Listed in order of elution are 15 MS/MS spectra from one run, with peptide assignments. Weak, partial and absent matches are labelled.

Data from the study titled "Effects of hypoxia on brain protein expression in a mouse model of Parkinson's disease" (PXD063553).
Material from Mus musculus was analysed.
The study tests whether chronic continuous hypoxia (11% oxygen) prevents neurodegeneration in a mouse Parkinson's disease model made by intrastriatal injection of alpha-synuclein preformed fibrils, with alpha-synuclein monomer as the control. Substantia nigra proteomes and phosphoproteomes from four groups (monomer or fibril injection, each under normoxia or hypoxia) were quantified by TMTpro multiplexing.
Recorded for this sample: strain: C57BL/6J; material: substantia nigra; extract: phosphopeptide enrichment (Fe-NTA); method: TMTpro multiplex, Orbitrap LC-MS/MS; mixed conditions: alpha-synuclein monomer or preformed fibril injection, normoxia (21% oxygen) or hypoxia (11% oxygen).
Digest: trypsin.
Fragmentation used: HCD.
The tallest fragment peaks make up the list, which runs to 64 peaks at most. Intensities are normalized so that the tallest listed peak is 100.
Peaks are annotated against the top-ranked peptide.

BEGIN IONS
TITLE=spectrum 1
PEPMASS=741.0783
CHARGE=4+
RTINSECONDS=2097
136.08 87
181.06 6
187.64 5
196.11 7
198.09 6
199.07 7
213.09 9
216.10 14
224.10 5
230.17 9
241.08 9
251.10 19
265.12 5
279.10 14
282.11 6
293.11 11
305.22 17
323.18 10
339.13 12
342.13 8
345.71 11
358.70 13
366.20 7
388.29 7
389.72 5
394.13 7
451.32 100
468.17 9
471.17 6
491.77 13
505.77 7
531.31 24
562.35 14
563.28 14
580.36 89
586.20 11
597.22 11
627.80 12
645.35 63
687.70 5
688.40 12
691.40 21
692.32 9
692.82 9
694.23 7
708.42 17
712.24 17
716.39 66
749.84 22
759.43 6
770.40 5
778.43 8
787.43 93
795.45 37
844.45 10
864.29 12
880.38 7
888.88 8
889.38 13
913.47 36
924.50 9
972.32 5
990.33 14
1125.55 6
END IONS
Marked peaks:
451.32: y1 +K(+304.21)
580.36: y2 +E
708.42: y3 +Q
795.45: y4 +S
924.50: y5 +E
531.31: b2 +(+304.21)-PE
645.35: b3 +N
716.39: b4 +A
787.43: b5 +A
844.45: b6 +G
562.35: y2-H2O
691.40: y3-NH3
345.71: y3-H2O^2
778.43: y4-NH3
389.72: y4-NH3^2
770.40: b5-NH3
913.47: b7-H3PO4
1125.55: b9-H3PO4
688.40: a4
759.43: a5
198.09: internal SQ-H2O
213.09: internal PD
216.10: internal SQ
251.10: internal DY-CO
265.12: internal YE-CO
279.10: internal DY
293.11: internal YE
342.13: internal PDE
394.13: internal DYD
471.17: internal PDEE
586.20: internal PDEED
136.08: immonium Y
305.22: cleaved tag
Putative peptide: (+304.21)-PENAAGS(+79.97)PDEEDYDYESQEK(+304.21)
ID confidence: 99%
Formula: C110[13C]14H184N25[15N]4O52P | Observed mass: 2960.284 Da | Stretches of unproven order: P1-E2, S7-Y15

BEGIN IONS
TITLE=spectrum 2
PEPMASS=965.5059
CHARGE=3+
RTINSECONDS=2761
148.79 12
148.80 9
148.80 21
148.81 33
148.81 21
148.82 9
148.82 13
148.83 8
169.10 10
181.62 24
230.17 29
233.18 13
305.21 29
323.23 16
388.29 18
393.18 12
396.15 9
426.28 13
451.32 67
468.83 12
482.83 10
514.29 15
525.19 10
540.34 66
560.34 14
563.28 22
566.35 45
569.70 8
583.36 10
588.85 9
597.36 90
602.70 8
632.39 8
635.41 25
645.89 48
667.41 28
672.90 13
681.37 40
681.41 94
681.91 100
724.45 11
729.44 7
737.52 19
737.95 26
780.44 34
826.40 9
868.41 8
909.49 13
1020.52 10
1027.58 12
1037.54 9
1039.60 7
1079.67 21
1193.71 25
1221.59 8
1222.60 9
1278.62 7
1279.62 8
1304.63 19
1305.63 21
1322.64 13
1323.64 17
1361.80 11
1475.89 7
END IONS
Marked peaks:
451.32: y1 +K(+304.21)
566.35: y2 +D
681.37: y3 +D
780.44: y4 +V
909.49: y5 +E
1037.54: y6 +Q
737.52: b1 +(+304.21)-K(+304.21)
426.28: b3^2 +GG
482.83: b4^2 +I
1079.67: b5 +D
540.34: b5^2
1193.71: b6 +N
597.36: b6^2
645.89: b7^2 +P
1361.80: b8 +A
681.41: b8^2
737.95: b9^2 +I
1222.60: b17^2
1020.52: y6-NH3
1221.59: y8-H3PO4
1322.64: y9-H3PO4
588.85: b6-NH3^2
672.90: b8-NH3^2
729.44: b9-NH3^2
169.10: internal PA
305.21: cleaved tag
681.91: b8^2 isotope
1323.64: y9-H3PO4 isotope
Putative peptide: (+304.21)-K(+304.21)GGIDNPAITS(+79.97)DQEVDDK(+304.21)
ID confidence: 90%
Other contenders: (+304.21)-K(+304.21)GGIDNPAIT(+79.97)SDQEVDDK(+304.21), probability 10%
Formula: C102[13C]21H204N25[15N]6O45P | Observed mass: 2893.496 Da | Stretches of unproven order: T10-D12

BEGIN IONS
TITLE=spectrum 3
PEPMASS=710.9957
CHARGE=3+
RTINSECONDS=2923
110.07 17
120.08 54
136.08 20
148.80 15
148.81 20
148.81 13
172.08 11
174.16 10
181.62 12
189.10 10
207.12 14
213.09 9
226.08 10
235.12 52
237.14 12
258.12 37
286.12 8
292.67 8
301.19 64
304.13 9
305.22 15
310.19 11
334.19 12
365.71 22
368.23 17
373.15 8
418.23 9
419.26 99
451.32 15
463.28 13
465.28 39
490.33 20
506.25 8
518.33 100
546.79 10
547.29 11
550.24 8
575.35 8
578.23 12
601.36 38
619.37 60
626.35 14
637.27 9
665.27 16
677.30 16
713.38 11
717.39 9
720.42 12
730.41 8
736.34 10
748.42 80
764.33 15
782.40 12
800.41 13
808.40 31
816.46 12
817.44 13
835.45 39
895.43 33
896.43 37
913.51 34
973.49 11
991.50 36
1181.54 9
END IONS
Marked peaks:
368.23: y3 +HVL
465.28: y4 +P
808.40: y8
895.43: y9 +S
419.26: b1 +(+304.21)-N
518.33: b2 +V
619.37: b3 +T
748.42: b4 +E
835.45: b5 +S
601.36: b3-H2O
730.41: b4-H2O
817.44: b5-H2O
991.50: b7-H3PO4
490.33: a2
720.42: a4
207.12: internal PH-CO
235.12: internal PH
237.14: internal HV
334.19: internal PHV
110.07: immonium H
120.08: immonium F
305.22: cleaved tag
896.43: y9 isotope
Putative peptide: (+304.21)-NVTESSS(+79.97)FSGGDNPHVL
ID confidence: 55%
Other contenders: (+304.21)-NVTESS(+79.97)SFSGGDNPHVL, probability 40%
Observed mass: 2129.965 Da

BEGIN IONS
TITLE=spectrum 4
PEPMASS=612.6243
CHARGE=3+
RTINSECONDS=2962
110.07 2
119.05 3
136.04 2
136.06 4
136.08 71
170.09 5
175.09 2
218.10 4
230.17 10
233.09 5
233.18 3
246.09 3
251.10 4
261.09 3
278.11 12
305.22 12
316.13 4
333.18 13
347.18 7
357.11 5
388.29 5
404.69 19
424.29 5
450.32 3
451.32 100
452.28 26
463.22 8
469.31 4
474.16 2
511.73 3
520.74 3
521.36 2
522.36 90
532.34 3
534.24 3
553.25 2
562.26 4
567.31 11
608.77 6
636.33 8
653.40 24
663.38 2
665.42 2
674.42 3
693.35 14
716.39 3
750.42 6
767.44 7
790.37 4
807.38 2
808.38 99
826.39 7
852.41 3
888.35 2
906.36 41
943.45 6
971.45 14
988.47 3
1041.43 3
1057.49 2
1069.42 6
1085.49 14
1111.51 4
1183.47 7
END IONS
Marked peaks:
451.32: y1 +K(+304.21)
522.36: y2 +A
653.40: y3 +M
767.44: y4 +N
452.28: b1 +(+304.21)-F
567.31: b2 +D
906.36: b5 +S(+79.97)GD
1069.42: b6 +Y
1183.47: b7 +N
750.42: y4-NH3
636.33: b3-H3PO4
693.35: b4-H3PO4
808.38: b5-H3PO4
888.35: b5-H2O
971.45: b6-H3PO4
1085.49: b7-H3PO4
424.29: a1
1041.43: a6
218.10: internal NM-CO
246.09: internal NM
278.11: internal YN
136.08: immonium Y
305.22: cleaved tag
Putative peptide: (+304.21)-FDS(+79.97)GDYNMAK(+304.21)
ID confidence: 99%
Formula: C65[13C]14H121N14[15N]4O27PS | Observed mass: 1834.851 Da | Stretches of unproven order: S3-D5

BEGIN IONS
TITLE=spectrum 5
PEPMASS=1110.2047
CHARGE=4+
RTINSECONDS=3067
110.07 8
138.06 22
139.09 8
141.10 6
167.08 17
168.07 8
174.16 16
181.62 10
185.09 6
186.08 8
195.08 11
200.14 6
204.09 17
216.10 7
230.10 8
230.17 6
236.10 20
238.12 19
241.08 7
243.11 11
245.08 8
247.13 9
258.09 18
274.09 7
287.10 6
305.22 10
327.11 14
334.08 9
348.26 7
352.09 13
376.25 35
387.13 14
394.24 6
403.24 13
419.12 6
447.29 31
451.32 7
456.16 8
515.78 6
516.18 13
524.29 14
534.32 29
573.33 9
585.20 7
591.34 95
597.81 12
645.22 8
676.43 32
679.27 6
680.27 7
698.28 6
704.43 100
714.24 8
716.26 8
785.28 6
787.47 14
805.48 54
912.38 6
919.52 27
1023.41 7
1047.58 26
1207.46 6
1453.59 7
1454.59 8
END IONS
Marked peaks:
247.13: y2 +LD
912.38: y8
1453.59: y13
376.25: b1 +(+304.21)-A
447.29: b2 +A
534.32: b3 +S
591.34: b4 +G
704.43: b5 +I
805.48: b6 +T
919.52: b7 +N
1047.58: b8 +Q
1023.41: y9-H2O
573.33: b4-H2O
787.47: b6-H2O
348.26: a1
676.43: a5
167.08: internal SP-H2O
185.09: internal SP
216.10: internal TN
230.10: internal PC(+57.02)-CO
243.11: internal NQ
245.08: internal DE
258.09: internal PC(+57.02)
287.10: internal N(+0.98)GN
334.08: internal PS(+79.97)S-H2O
352.09: internal PS(+79.97)S
387.13: internal PC(+57.02)E
419.12: internal C(+57.02)EE
516.18: internal PC(+57.02)EE
645.22: internal PC(+57.02)EEE
679.27: internal PAEDEH
716.26: internal PC(+57.02)EEEA
110.07: immonium H
305.22: cleaved tag
1454.59: y13 isotope
Putative peptide: (+304.21)-AASGITNQM(+15.99)SIDELS(+79.97)PC(+57.02)EEEAPS(+79.97)SPAEDEHNQN(+0.98)GNLD
ID confidence: 60%
Other contenders: (+304.21)-AASGITNQM(+15.99)SIDELS(+79.97)PC(+57.02)EEEAPS(+79.97)SPAEDEHN(+0.98)QNGNLD, probability 10%; (+304.21)-AASGITNQM(+15.99)SIDELS(+79.97)PC(+57.02)EEEAPS(+79.97)SPAEDEHNQNGN(+0.98)LD, probability 10%
Observed mass: 4436.790 Da

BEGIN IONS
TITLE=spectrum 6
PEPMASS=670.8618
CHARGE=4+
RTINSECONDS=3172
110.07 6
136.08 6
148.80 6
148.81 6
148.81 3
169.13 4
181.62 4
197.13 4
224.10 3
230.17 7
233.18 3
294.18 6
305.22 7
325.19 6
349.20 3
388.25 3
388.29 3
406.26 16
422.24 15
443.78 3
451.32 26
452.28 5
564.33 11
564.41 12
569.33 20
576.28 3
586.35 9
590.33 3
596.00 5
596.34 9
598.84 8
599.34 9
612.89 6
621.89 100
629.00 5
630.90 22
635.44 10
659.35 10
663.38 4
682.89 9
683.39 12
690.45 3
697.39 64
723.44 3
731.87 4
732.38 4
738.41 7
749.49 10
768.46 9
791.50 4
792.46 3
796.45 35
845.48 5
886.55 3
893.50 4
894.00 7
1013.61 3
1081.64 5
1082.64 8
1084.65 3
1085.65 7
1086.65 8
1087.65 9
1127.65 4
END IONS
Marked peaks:
451.32: y1 +K(+304.21)
564.41: y2 +L
635.44: y3 +A
749.49: y4 +N
886.55: y5 +H
443.78: y5^2
1127.65: y8 +PGS
564.33: y8^2
731.87: y11^2 +PAS(+79.97)
406.26: b1 +(+304.21)-T
569.33: b2 +Y
697.39: b3 +Q
796.45: b4 +V
893.50: b5 +P
598.84: y9-H3PO4^2
682.89: y11-H3PO4^2
768.46: a4
169.13: internal VP-CO
197.13: internal VP
294.18: internal VPP
325.19: internal QVP
422.24: internal QVPP
590.33: internal PPVQPA
110.07: immonium H
136.08: immonium Y
305.22: cleaved tag
599.34: y9-H3PO4^2 isotope
683.39: y11-H3PO4^2 isotope
732.38: y11^2 isotope
Putative peptide: (+304.21)-TYQVPPVQPAS(+79.97)PGSHNALK(+304.21) as its M+1 isotope
ID confidence: 99%
Formula: C105[13C]14H190N27[15N]4O36P | Observed mass: 2679.418 Da (M+1 peak) | Stretches of unproven order: P6-Q8, P9-S11, P12-S14

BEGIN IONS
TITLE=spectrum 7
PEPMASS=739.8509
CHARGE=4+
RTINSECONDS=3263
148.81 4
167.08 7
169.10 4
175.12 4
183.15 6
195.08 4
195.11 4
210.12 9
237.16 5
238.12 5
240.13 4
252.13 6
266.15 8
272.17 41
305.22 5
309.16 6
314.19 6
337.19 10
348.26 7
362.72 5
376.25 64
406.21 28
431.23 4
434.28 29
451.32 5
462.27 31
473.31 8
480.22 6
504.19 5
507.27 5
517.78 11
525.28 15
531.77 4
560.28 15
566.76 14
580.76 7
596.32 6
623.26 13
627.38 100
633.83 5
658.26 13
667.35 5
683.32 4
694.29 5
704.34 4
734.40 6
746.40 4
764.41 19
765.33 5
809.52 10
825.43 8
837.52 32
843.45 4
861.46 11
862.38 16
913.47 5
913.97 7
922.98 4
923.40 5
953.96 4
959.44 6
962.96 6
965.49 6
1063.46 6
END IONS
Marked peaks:
175.12: y1 +R
272.17: y2 +P
623.26: y5 +PSS(+79.97)
694.29: y6 +A
765.33: y7 +A
862.38: y8 +P
959.44: y9 +P
480.22: y9^2
376.25: b1 +(+304.21)-A
473.31: b2 +P
627.38: b4 +PG
837.52: b6 +PL
525.28: y5-H3PO4
596.32: y6-H3PO4
667.35: y7-H3PO4
764.41: y8-H3PO4
861.46: y9-H3PO4
431.23: y9-H3PO4^2
348.26: a1
809.52: a6
169.10: internal PA
195.11: internal PP
240.13: internal PAA
252.13: internal PPG
266.15: internal PPA
337.19: internal PPAA
462.27: internal PPGPL
504.19: internal PPAAS(+79.97)
305.22: cleaved tag
Putative peptide: (+304.21)-APPGPLPPAAS(+79.97)PGPPAAS(+79.97)PPAAPSS(+79.97)PR
ID confidence: 80%
Other contenders: (+304.21)-APPGPLPPAAS(+79.97)PGPPAAS(+79.97)PPAAPS(+79.97)SPR, probability 10%
Observed mass: 2955.374 Da

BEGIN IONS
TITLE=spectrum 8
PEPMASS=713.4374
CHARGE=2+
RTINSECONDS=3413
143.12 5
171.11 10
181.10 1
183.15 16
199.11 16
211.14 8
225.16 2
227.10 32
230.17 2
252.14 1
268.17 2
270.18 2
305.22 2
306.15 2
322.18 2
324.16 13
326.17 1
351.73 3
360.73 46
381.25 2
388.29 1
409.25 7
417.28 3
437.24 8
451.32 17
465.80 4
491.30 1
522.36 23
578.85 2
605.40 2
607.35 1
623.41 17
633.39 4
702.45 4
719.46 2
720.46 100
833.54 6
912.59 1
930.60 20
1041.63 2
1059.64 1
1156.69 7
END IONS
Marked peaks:
451.32: y1 +K(+304.21)
522.36: y2 +A
623.41: y3 +T
720.46: y4 +P
833.54: y5 +L
417.28: y5^2
930.60: y6 +P
465.80: y6^2
1059.64: y7 +E
1156.69: y8 +P
578.85: y8^2
171.11: b2 +GL
270.18: b3 +V
605.40: y3-H2O
702.45: y4-H2O
912.59: y6-H2O
1041.63: y7-H2O
143.12: a2
181.10: internal PT-H2O
183.15: internal PL-CO
199.11: internal PT
211.14: internal PL
227.10: internal PE
306.15: internal PEP-H2O
324.16: internal PEP
326.17: internal VPE
409.25: internal PLPT
437.24: internal PEPL
305.22: cleaved tag
Putative peptide: GLVPEPLPTAK(+304.21)
ID confidence: 99%
Formula: C60[13C]7H113N13[15N]2O18 | Observed mass: 1424.860 Da | Stretches of unproven order: G1-L2

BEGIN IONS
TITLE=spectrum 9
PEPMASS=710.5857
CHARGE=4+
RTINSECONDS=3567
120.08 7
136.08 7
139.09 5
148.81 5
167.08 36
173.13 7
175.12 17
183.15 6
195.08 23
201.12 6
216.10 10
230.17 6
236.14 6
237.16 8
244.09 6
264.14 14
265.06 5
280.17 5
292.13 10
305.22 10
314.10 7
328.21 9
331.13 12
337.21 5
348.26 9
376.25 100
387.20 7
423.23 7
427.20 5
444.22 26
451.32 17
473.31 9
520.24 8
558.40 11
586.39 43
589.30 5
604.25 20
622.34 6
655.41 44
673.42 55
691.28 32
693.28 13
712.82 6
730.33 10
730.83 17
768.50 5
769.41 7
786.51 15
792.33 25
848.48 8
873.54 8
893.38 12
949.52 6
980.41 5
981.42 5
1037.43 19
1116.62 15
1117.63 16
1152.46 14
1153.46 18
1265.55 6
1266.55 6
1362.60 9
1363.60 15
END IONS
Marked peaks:
175.12: y1 +R
387.20: y3 +PD
444.22: y4 +G
604.25: y5 +C(+57.02)
691.28: y6 +S
792.33: y7 +T
893.38: y8 +T
980.41: y9 +S
1037.43: y10 +G
1152.46: y11 +N(+0.98)
1265.55: y12 +L
1362.60: y13 +P
730.33: y14^2 +P
376.25: b1 +(+304.21)-A
473.31: b2 +P
586.39: b3 +I
673.42: b4 +S
786.51: b5 +L
873.54: b6 +S
1116.62: b8 +QD
427.20: y4-NH3
655.41: b4-H2O
768.50: b5-H2O
348.26: a1
558.40: a3
173.13: internal IS-CO
201.12: internal IS
216.10: internal SQ
244.09: internal QD
265.06: internal PS(+79.97)
331.13: internal SQD
423.23: internal PPLN(+0.98)
305.22: cleaved tag
730.83: y14^2 isotope
981.42: y9 isotope
1117.63: b8 isotope
1153.46: y11 isotope
1266.55: y12 isotope
1363.60: y13 isotope
Putative peptide: (+304.21)-APISLSQDPS(+79.97)PPLN(+0.98)GSTTSC(+57.02)GPDR
ID confidence: 90%
Formula: C109[13C]7H189N30[15N]2O46PS | Observed mass: 2838.314 Da | Stretches of unproven order: Q7-D8, P9-S10, P22-D23

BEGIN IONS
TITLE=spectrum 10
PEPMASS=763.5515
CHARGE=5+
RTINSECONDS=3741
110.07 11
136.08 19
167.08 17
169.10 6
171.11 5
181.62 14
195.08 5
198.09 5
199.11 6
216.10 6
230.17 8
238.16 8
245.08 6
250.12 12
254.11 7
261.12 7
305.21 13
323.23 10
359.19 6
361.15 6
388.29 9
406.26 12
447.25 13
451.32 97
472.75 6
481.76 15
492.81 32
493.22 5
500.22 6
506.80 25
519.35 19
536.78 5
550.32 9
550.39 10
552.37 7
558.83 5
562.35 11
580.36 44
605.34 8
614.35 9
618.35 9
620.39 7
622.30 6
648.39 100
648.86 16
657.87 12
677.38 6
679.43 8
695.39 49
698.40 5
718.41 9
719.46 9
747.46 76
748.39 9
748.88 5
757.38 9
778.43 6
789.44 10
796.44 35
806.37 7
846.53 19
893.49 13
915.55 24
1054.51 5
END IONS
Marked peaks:
451.32: y1 +K(+304.21)
580.36: y2 +E
695.39: y3 +D
796.44: y4 +T
893.49: y5 +P
447.25: y5^2
806.37: y10^2
406.26: b1 +(+304.21)-T
519.35: b2 +L
648.39: b3 +E
747.46: b4 +V
846.53: b5 +V
562.35: y2-H2O
677.38: y3-H2O
778.43: y4-H2O
481.76: y6-H3PO4^2
757.38: y10-H3PO4^2
915.55: b6-H3PO4
620.39: a3
719.46: a4
171.11: internal TP-CO
198.09: internal SQ-H2O
199.11: internal TP
216.10: internal SQ
245.08: internal DE
261.12: internal PY
110.07: immonium H
136.08: immonium Y
305.21: cleaved tag
Putative peptide: (+304.21)-TLEVVS(+79.97)PSQSVT(+79.97)GSAGHTPYYQS(+79.97)PTDEK(+304.21)
ID confidence: 80%
Other contenders: (+304.21)-TLEVVS(+79.97)PSQSVTGSAGHTPY(+79.97)YQS(+79.97)PTDEK(+304.21), probability 5%
Observed mass: 3812.721 Da

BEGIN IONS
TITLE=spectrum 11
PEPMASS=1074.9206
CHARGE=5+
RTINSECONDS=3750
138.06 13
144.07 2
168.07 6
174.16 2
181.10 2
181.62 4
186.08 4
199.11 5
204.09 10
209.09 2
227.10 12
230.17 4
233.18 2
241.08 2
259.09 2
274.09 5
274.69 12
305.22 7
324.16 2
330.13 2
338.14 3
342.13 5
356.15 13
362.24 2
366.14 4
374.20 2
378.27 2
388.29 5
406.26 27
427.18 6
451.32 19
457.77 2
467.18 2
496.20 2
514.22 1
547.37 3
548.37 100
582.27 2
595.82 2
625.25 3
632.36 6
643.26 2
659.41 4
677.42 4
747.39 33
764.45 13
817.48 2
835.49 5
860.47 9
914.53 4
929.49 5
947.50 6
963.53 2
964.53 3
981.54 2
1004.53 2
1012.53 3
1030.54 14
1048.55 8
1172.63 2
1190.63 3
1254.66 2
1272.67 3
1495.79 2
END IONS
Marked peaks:
451.32: y1 +K(+304.21)
548.37: y2 +P
274.69: y2^2
677.42: y3 +E
764.45: y4 +S
835.49: y5 +A
964.53: y6 +E
1190.63: y8 +PE
595.82: y8^2
406.26: b1 +(+304.21)-T
632.36: b3 +PE
747.39: b4 +D
860.47: b5 +I
947.50: b6 +S
1048.55: b7 +T
981.54: b13^2
659.41: y3-H2O
817.48: y5-H2O
1172.63: y8-H2O
929.49: b6-H2O
1030.54: b7-H2O
378.27: a1
181.10: internal TP-H2O
199.11: internal TP
209.09: internal PE-H2O
227.10: internal PE
241.08: internal EE-H2O
259.09: internal EE
324.16: internal PPE
330.13: internal EEA
338.14: internal EPE-H2O
342.13: internal PED
356.15: internal EPE
427.18: internal PEEA
514.22: internal PEEAS
643.26: internal PEEASE
914.53: internal PPEGTK(+304.21)
305.22: cleaved tag
Putative peptide: (+304.21)-TPEDISTPPEGTK(+304.21)PC(+57.02)LQT(+79.97)PVTS(+79.97)ERGS(+79.97)PIVQEPEEASEPK(+304.21)
ID confidence: 40%
Other contenders: (+304.21)-TPEDISTPPEGTK(+304.21)PC(+57.02)LQT(+79.97)PVT(+79.97)SERGS(+79.97)PIVQEPEEASEPK(+304.21), probability 20%; (+304.21)-TPEDISTPPEGTK(+304.21)PC(+57.02)LQTPVT(+79.97)S(+79.97)ERGS(+79.97)PIVQEPEEASEPK(+304.21), probability 10%
Observed mass: 5369.567 Da

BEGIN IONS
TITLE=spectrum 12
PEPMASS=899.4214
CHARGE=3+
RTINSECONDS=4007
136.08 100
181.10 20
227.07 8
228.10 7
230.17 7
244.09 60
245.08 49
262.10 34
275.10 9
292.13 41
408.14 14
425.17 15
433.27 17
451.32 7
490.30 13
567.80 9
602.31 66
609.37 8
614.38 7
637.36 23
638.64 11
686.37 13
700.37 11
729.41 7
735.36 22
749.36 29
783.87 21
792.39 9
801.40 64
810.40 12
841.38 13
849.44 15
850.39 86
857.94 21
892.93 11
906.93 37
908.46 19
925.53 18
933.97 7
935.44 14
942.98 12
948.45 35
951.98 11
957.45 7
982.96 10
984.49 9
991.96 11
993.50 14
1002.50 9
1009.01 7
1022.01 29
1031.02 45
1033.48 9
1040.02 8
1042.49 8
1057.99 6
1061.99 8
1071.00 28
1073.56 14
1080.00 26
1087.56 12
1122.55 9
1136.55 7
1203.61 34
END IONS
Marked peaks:
262.10: y2 +QD
425.17: y3 +Y
433.27: b1 +(+304.21)-Q
490.30: b2 +G
637.36: b3 +F
849.44: b5 +PD
567.80: b7^2 +RE
749.36: b10^2 +S(+79.97)PV
850.39: b12^2 +SD
906.93: b13^2 +L
957.45: b14^2 +T
1080.00: b17^2 +STG
1136.55: b18^2 +L
244.09: y2-H2O
245.08: y2-NH3
408.14: y3-NH3
1203.61: b8-H3PO4
602.31: b8-H3PO4^2
700.37: b10-H3PO4^2
783.87: b11-H2O^2
801.40: b12-H3PO4^2
841.38: b12-H2O^2
857.94: b13-H3PO4^2
908.46: b14-H3PO4^2
948.45: b14-H2O^2
951.98: b15-H3PO4^2
991.96: b15-H2O^2
1002.50: b16-H3PO4^2
1042.49: b16-H2O^2
1031.02: b17-H3PO4^2
1071.00: b17-H2O^2
1087.56: b18-H3PO4^2
609.37: a3
292.13: internal YQ
136.08: immonium Y
Putative peptide: (+304.21)-QGFPDRES(+79.97)PVSDLTSTGLYQD
ID confidence: 99%
Formula: C107[13C]7H176N27[15N]2O44P | Observed mass: 2695.242 Da | Stretches of unproven order: P4-D5, R6-E7, S8-V10, S11-D12, S15-G17, Q20-D21

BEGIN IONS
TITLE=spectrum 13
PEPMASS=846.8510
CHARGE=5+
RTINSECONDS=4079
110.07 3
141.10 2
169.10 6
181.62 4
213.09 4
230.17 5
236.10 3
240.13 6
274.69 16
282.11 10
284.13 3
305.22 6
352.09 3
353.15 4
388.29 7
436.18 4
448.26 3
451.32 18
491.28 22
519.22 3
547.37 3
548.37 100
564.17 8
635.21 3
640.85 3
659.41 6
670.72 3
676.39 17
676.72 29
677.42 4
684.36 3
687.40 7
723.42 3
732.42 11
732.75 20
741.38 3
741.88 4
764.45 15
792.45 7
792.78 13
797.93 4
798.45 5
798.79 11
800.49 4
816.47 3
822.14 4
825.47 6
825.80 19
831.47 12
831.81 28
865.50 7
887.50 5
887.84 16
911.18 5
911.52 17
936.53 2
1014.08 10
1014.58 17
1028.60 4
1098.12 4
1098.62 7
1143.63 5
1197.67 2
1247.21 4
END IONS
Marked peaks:
451.32: y1 +K(+304.21)
548.37: y2 +P
274.69: y2^2
677.42: y3 +E
764.45: y4 +S
865.50: y5 +T
936.53: y6 +A
491.28: b2 +(+304.21)-AD
687.40: b4 +PV
800.49: b5 +L
1028.60: b7 +LN(+0.98)
659.41: y3-H2O
240.13: internal PAA
284.13: internal PDA
352.09: internal PS(+79.97)S
564.17: internal PS(+79.97)SPD
635.21: internal PS(+79.97)SPDA
110.07: immonium H
305.22: cleaved tag
Putative peptide: (+304.21)-ADPVLLN(+0.98)NHSNLK(+304.21)PAPTVPAAPS(+79.97)SPDATSEPK(+304.21) as its M+1 isotope
ID confidence: 75%
Observed mass: 4229.219 Da (M+1 peak)

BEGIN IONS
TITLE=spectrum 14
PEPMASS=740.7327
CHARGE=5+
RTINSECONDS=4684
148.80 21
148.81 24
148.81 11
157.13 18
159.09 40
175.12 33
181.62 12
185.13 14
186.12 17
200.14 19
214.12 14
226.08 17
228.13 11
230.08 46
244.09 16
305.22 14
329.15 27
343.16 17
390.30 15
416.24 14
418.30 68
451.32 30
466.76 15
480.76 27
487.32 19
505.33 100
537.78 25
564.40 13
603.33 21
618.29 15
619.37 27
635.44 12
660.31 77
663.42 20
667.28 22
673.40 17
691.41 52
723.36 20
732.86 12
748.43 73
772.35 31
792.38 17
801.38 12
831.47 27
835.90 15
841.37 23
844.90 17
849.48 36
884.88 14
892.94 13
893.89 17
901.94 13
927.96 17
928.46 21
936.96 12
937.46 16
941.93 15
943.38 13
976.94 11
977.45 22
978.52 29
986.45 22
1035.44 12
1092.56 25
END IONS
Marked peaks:
175.12: y1 +R
660.31: y5
418.30: b1 +(+304.21)-L
505.33: b2 +S
691.41: b3 +W
748.43: b4 +G
849.48: b5 +T
978.52: b6 +E
1092.56: b7 +N
667.28: y11-H3PO4^2
772.35: y13-H3PO4^2
487.32: b2-H2O
673.40: b3-H2O
831.47: b5-H2O
390.30: a1
663.42: a3
157.13: internal AL-CO
185.13: internal AL
186.12: internal NV-CO
200.14: internal NL-CO
214.12: internal NV
226.08: internal EN-H2O
228.13: internal NL
230.08: internal DN
244.09: internal EN
329.15: internal DNV
343.16: internal NLD
159.09: immonium W
305.22: cleaved tag
Putative peptide: (+304.21)-LSWGTENLDNVALSSS(+79.97)PIHSGRS(+79.97)S(+79.97)PC(+57.02)LDR
ID confidence: 30%
Other contenders: (+304.21)-LSWGTENLDNVALSSS(+79.97)PIHS(+79.97)GRSS(+79.97)PC(+57.02)LDR, probability 30%; (+304.21)-LSWGTENLDNVALS(+79.97)SSPIHSGRS(+79.97)S(+79.97)PC(+57.02)LDR, probability 5%; (+304.21)-LSWGTENLDNVALSSS(+79.97)PIHS(+79.97)GRS(+79.97)SPC(+57.02)LDR, probability 5%
Observed mass: 3698.627 Da

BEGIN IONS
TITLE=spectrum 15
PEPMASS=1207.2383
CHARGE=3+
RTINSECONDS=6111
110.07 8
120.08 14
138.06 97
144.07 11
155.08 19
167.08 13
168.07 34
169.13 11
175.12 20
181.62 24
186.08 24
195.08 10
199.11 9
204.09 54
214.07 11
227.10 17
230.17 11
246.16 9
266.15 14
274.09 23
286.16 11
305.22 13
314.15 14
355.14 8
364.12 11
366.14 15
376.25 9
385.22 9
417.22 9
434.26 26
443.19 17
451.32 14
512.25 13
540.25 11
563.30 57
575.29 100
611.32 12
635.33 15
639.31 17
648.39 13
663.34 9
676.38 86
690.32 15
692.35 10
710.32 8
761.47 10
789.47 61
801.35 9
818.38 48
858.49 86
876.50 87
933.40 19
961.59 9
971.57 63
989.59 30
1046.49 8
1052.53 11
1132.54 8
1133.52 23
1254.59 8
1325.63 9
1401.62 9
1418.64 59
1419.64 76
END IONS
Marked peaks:
175.12: y1 +R
246.16: y2 +A
417.22: y4 +GN
575.29: y6 +GT
690.32: y7 +N(+0.98)
818.38: y8 +Q
933.40: y9 +D
1046.49: y10 +L
1133.52: y11 +S
1418.64: y14 +PGM
434.26: b1 +(+304.21)-E
563.30: b2 +E
676.38: b3 +L
789.47: b4 +I
876.50: b5 +S
989.59: b6 +I
801.35: y8-NH3
858.49: b5-H2O
971.57: b6-H2O
648.39: a3
761.47: a4
961.59: a6
155.08: internal PG
199.11: internal PE-CO
227.10: internal PE
364.12: internal SEM(+15.99)
120.08: immonium F
305.22: cleaved tag
1419.64: y14 isotope
Putative peptide: (+304.21)-EELISIPEFS(+79.97)PVSEM(+15.99)IPGMSLDQN(+0.98)GTGNAR
ID confidence: 90%
Formula: C145[13C]7H245N36[15N]2O57PS2 | Observed mass: 3618.693 Da | Stretches of unproven order: P7-I16, P17-M19, G25-T26, G27-N28